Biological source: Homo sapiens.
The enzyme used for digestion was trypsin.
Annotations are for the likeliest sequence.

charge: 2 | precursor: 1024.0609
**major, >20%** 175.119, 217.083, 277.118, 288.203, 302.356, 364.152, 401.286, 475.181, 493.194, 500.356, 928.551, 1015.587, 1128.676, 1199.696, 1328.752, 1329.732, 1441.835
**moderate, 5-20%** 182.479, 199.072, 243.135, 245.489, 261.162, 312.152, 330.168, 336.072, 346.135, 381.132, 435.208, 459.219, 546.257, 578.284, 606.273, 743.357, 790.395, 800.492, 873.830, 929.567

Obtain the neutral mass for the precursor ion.
Subtract 1.00728 from the m/z and multiply the result by 2: 2046.107 Da.

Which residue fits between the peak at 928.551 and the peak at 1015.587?
The gap amounts to 87.036; the matching residue is serine (S) at residue mass 87.032.

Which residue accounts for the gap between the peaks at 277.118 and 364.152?
The observed gap, 87.034, agrees with the residue mass of serine (S), 87.032.

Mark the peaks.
{"175.119": "y1 +R", "288.203": "y2 +I", "401.286": "y3 +I", "500.356": "y4 +V", "800.492": "y7 +NSV", "928.551": "y8 +Q", "1015.587": "y9 +S", "1128.676": "y10 +I", "1199.696": "y11 +A", "1328.752": "y12 +E", "1441.835": "y13 +L", "277.118": "b2 +FE", "364.152": "b3 +S", "493.194": "b4 +E", "606.273": "b5 +I", "346.135": "b3-H2O", "475.181": "b4-H2O", "578.284": "a5", "199.072": "internal-ES-H2O", "217.083": "internal-ES", "243.135": "internal-EI", "312.152": "internal-SEI-H2O", "330.168": "internal-SEI"}

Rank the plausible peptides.
FESEILEAISQNSVVIIR - confident

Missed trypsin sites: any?
None present.

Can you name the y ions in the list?
y1, y2, y3, y4, y7, y8, y9, y10, y11, y12 and y13.

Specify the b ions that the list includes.
b2, b3, b4 and b5.

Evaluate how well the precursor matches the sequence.
A theoretical m/z of 1024.0571 puts the error at +3.7 ppm.